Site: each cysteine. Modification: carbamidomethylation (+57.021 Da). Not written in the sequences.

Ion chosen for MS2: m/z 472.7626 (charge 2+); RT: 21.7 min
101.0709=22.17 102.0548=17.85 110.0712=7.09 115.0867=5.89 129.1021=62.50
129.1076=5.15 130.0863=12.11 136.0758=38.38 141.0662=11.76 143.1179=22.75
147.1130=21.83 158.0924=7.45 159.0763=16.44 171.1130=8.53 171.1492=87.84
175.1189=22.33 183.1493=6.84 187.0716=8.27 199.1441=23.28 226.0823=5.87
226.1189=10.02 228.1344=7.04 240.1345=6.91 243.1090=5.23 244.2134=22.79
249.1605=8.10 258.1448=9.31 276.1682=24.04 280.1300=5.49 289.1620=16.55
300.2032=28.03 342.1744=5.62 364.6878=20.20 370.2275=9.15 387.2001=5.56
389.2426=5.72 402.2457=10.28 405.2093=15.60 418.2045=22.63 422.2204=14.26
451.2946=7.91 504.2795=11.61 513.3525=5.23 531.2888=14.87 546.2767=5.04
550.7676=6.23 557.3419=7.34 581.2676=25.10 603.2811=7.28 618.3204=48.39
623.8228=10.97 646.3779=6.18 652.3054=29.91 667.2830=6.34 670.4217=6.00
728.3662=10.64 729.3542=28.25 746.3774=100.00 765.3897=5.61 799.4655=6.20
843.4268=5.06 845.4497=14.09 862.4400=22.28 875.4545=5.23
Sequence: VVQNVETR
Est. probability: 0.99
Mods: none
Elemental formula: C39H69N13O14
Theoretical neutral mass: 943.5087 Da
Intensity explained: 44%
Taxon: Entamoeba histolytica
Measured neutral mass: 943.511 Da
Residues the ladder does not order: none
Peaks accounted for: 175.1189 y1 +R, 276.1682 y2 +T, 405.2093 y3 +E, 504.2795 y4 +V, 618.3204 y5 +N, 746.3774 y6 +Q, 845.4497 y7 +V, 199.1441 b2 +VV, 158.0924 y1-NH3, 387.2001 y3-H2O, 728.3662 y6-H2O, 729.3542 y6-NH3, 364.6878 y6-H2O++, 171.1492 a2, 342.1744 int VQN, 101.0709 Q immonium, 102.0548 E immonium
Probable second peptide in the scan: GENKKPIAYEGGR, 3+, precursor 473.58. Ions: 187.0716 b2, 289.1620 y3, 418.2045 y4, 581.2676 y5, 652.3054 y6, 765.3897 y7, 862.4400 y8

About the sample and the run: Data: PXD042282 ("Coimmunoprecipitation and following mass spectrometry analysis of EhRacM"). Sample origin: Entamoeba histolytica HM-1:IMSS. The sample: strain: HM-1:IMSS; material: trophozoites; genotype: empty vector (pEhEx-HA mock); treatment: DSP crosslinking; medium: BIS medium; extract: anti-HA co-immunoprecipitation eluate. The peptides result from digestion with trypsin. Which instrument? Orbitrap Fusion Lumos.